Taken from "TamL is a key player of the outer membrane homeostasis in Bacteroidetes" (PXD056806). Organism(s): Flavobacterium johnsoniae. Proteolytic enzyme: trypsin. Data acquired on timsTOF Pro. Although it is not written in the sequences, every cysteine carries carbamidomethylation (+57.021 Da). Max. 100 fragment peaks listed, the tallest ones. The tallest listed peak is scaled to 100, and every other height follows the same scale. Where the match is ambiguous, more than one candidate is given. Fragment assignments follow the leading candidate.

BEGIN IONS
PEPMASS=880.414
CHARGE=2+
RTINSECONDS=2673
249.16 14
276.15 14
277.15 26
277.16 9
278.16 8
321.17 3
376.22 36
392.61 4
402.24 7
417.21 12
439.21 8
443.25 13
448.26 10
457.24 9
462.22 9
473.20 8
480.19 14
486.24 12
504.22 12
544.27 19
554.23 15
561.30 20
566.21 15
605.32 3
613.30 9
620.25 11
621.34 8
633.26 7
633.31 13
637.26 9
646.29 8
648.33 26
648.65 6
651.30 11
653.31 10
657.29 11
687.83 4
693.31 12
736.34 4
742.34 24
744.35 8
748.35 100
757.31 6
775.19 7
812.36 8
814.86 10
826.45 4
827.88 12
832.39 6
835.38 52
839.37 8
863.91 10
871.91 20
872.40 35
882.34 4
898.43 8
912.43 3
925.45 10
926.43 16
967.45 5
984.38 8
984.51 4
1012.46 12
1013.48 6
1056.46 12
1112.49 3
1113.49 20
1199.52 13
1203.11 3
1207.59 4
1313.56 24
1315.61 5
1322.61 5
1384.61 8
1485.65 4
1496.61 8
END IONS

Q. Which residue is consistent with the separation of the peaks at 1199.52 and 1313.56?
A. Delta = 114.04; match: asparagine (N) (residue mass 114.04).

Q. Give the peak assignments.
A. a2 (249.16) | b2 (277.16) | b3 (376.22) | y3 (439.21) | int PPDY (473.20) | b5-NH3 (544.27) | b5 (561.30) | b6 (648.33) | y5 (651.30) | y12++ (657.29) | y14++ (742.34) | y6 (748.35) | y15-H2O++ (814.86) | y7 (835.38) | p-NH3++ (871.91) | p-NH3++ 13C (872.40) | b9 (925.45) | b10 (1012.46) | y10 (1112.49) | y11 (1199.52) | y12 (1313.56) | y13 (1384.61)

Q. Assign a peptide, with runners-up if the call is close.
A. LYVANSGGYSPPDYEK (confidence 99%)

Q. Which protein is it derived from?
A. YncE family protein (BKM63_10480, A0A1J7CKE3), residues 190 to 205; number of other genes with the same peptide: 1.

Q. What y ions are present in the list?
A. y3, y5, y6, y7, y10, y11, y12, y13 and y14.

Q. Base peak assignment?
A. You are looking at y6 at m/z 748.35, which corresponds to the last 6 residues (PPDYEK), charge 1+.

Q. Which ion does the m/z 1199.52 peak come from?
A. The peak at m/z 1199.52 is y11: the last 11 residues (SGGYSPPDYEK), charge 1+.